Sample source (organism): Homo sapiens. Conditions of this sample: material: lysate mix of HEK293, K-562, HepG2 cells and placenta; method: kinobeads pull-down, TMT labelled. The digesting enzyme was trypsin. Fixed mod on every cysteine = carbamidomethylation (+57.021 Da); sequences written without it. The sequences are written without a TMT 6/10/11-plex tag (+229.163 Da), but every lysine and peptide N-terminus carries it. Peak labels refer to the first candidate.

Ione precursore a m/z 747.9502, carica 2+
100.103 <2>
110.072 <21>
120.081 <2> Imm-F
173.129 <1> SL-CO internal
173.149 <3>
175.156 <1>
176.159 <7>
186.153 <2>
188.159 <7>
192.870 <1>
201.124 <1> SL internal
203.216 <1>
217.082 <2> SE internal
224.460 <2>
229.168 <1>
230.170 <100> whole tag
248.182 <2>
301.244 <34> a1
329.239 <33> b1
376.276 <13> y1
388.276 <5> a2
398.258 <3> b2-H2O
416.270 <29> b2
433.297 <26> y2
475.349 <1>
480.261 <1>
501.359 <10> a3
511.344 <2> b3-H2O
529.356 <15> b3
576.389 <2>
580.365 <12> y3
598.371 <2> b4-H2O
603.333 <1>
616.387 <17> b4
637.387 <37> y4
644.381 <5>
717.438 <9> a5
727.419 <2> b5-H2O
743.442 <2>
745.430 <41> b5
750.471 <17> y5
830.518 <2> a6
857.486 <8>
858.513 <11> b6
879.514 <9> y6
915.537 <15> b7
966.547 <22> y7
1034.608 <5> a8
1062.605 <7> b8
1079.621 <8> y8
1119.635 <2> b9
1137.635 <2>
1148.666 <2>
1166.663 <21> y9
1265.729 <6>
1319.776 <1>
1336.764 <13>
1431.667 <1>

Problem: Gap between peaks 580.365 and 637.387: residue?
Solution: The gap equals 57.022 and corresponds to glycine (G), which has a residue mass of 57.021.

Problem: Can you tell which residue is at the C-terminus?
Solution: Lysine [K].

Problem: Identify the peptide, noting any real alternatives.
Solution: {"VSLSEIGFGK": "99%"}

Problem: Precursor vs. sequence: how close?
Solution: Theory gives m/z 747.9502; the error is then -0.1 ppm.